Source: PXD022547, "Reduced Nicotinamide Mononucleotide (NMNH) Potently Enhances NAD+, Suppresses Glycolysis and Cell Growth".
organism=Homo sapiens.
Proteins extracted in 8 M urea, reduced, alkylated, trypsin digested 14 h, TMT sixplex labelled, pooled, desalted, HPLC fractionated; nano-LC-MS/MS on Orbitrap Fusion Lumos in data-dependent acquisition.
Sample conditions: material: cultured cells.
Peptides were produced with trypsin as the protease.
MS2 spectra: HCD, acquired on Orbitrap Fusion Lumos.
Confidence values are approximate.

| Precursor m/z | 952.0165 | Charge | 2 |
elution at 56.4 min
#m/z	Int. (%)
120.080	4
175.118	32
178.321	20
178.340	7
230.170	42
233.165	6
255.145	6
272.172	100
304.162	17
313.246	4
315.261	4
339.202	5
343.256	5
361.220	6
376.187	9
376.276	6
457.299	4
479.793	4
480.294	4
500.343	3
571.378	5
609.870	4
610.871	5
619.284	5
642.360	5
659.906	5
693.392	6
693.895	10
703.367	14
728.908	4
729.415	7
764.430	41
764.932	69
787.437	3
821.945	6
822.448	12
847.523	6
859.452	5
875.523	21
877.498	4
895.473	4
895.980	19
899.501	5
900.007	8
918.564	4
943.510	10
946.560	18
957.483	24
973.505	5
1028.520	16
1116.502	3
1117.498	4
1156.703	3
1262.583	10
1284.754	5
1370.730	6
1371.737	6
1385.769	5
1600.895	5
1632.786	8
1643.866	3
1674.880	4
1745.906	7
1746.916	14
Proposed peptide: IFDAAK(+229.16)APIQWEER [99%]
Modified residues: a TMT 6/10/11-plex tag on K6 | Chemical formula: C85[13C]4H136N21[15N]O24 | Cleavages seen: 11 of 13 | Protein: Isocitrate dehydrogenase [NAD] subunit alpha, mitochondrial (IDH3A, P50213)
Annotated peaks: 120.080: immonium F | 175.118: y1 | 230.170: whole tag | 233.165: a2 | 304.162: y2 | 339.202: int(PIQ) | 376.187: b3 | 500.343: int(AAK(+229.16)) | 571.378: int(AAK(+229.16)A) | 619.284: y4 | 693.392: y9 2+ | 728.908: y10 2+ | 764.430: y11 2+ | 764.932: y11 2+ M+1 | 821.945: y12 2+ | 847.523: a6 | 875.523: b6 | 895.473: y13 2+ | 918.564: a7 | 943.510: parent-NH3 2+ | 946.560: b7 | 957.483: y7 | 1028.520: y8 | 1156.703: b9 | 1284.754: b10 | 1385.769: y9